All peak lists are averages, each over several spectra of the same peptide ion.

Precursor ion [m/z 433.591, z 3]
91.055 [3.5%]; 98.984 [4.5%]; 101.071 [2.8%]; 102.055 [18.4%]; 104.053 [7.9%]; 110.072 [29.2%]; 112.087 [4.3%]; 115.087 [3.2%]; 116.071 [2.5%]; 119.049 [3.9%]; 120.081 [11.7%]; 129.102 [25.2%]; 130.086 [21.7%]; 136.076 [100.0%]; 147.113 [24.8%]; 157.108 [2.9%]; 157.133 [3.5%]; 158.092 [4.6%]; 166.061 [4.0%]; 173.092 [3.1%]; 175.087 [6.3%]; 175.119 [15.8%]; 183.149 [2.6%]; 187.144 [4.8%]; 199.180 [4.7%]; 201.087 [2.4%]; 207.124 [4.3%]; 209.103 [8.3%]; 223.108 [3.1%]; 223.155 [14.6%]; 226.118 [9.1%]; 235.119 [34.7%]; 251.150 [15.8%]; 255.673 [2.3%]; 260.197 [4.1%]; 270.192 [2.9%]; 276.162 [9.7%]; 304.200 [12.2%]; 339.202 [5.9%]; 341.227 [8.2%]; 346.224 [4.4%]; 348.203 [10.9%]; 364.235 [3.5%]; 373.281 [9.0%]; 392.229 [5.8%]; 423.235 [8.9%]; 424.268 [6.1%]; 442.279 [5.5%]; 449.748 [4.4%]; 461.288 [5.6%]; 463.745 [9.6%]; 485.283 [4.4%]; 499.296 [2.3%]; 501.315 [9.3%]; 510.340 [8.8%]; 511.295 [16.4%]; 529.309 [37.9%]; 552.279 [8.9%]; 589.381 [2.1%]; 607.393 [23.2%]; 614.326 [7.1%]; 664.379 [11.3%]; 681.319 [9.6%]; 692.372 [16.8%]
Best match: RIATSYPHLLK (99%)
Modified residues: none
Molecular formula: C60H99N17O15
Share of listed intensity explained: 71%
Cleavages seen: 9 of 10
Taxon: Escherichia coli
Stretches of unproven order: R1-I2
Peak annotations: 110.072: immonium H, 112.087: immonium R-NH3, 129.102: y1-H2O, 130.086: y1-NH3, 136.076: immonium Y, 147.113: y1, 173.092: int. AT, 187.144: y3^2, 207.124: int. PH-CO, 223.155: int. HL-CO, 235.119: int. PH, 251.150: int. HL, 255.673: y4^2, 260.197: y2, 270.192: b2, 304.200: y5^2, 341.227: b3, 348.203: int. PHL, 364.235: int. HLL, 373.281: y3, 424.268: b4-H2O, 442.279: b4, 461.288: int. PHLL, 463.745: b8^2, 501.315: a5, 510.340: y4, 511.295: b5-H2O, 529.309: b5, 607.393: y5, 664.379: a6, 692.372: b6

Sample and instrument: Source organism: Escherichia coli. Fragmentation was done with HCD.